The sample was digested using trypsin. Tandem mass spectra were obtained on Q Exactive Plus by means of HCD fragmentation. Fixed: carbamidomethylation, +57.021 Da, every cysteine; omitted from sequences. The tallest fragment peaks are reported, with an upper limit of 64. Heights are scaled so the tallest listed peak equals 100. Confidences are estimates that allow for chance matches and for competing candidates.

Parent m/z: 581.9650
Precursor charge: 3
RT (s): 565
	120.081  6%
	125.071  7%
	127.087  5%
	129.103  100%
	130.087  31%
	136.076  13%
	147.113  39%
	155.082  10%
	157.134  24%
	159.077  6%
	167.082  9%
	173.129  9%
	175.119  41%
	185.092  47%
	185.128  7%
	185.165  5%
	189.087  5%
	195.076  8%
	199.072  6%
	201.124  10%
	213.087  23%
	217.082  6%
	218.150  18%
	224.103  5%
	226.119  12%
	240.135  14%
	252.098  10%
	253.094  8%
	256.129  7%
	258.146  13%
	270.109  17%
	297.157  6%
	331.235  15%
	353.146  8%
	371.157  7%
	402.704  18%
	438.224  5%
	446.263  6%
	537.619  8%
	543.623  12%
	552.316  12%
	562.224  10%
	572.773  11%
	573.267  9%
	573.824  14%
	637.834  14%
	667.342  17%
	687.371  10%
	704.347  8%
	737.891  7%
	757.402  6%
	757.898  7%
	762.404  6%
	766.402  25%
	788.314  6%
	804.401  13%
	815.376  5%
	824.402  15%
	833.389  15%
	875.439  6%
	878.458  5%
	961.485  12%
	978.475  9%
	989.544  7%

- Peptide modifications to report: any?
  None to report.

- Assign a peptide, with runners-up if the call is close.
  DPGTVANKKEEEDLAK 99%

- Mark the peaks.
  - 129.103: y1-H2O
- 185.092: a2
- 147.113: y1
- 130.087: y1-NH3
- 766.402: y14²⁺
- 157.134: internal-LA-CO
- 213.087: b2
- 218.150: y2
- 270.109: b3
- 833.389: y7
- 331.235: y3
- 637.834: y11²⁺
- 240.135: internal-KE-H2O
- 258.146: internal-KE
- 961.485: y8
- 543.623: y15³⁺
- 155.082: internal-PG
- 252.098: b3-H2O
- 687.371: y12²⁺
- 201.124: y2-NH3
- 353.146: b4-H2O
- 195.076: b2-H2O
- 704.347: y6
- 757.898: y14-H2O²⁺ isotope
- 737.891: y13²⁺
- 185.128: internal-LA
- 256.129: internal-PGT
- 371.157: b4
- 757.402: y14-H2O²⁺
- 159.077: internal-GT
- 446.263: y4
- 127.087: internal-PG-CO
- 815.376: y7-H2O